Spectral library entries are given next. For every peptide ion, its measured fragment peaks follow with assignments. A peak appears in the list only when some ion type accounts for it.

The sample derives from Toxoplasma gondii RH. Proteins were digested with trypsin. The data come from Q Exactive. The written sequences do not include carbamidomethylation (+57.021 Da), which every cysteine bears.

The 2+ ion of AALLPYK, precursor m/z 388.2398
115.087   51% (a2)
129.102   14% (y1-H2O)
130.086   13% (y1-NH3)
143.082   32% (b2)
147.112   18% (y1)
183.149   8% (internal LP-CO)
211.144   7% (internal LP)
233.127   25% (internal PY-CO)
256.165   14% (b3)
261.123   17% (internal PY)
310.175   20% (y2)
407.228   100% (y3)
520.309   25% (y4)
633.395   16% (y5)
Assignment confidence: 99%